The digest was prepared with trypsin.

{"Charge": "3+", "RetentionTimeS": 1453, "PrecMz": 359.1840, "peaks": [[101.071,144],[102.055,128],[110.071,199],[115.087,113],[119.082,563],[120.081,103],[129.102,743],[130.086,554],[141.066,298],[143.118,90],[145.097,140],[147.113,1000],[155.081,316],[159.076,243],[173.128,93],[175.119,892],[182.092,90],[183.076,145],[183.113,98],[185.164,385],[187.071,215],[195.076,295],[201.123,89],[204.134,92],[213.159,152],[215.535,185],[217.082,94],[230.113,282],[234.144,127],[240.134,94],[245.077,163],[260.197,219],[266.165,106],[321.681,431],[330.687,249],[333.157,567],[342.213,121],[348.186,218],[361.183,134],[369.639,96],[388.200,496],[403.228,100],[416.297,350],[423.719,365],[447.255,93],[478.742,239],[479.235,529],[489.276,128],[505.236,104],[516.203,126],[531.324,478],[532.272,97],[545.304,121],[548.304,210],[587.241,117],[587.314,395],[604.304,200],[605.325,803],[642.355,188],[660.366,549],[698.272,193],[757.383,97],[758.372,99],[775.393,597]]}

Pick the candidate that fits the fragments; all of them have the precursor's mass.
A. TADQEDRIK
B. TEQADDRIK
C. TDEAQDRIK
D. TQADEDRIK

Option: D; peptide: TQADEDRIK. How many b and y ions does each candidate match? 7 for A, 5 for B, 6 for C and 11 for D.

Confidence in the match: near certain
Ions assigned:
147.113: y1
129.102: y1-H2O
775.393: y6
130.086: y1-NH3
660.366: y5
479.235: y8-NH3 2+
388.200: y6 2+
531.324: y4
321.681: y5-H2O 2+
423.719: y7 2+
416.297: y3
230.113: b2
330.687: y5 2+
159.076: AD-CO internal
478.742: y8-H2O 2+
260.197: y2
187.071: AD internal
642.355: y5-H2O
245.077: DE internal
101.071: Q immonium
102.055: E immonium
516.203: DEDR internal
266.165: y4 2+
758.372: y6-NH3
757.383: y6-H2O
217.082: DE-CO internal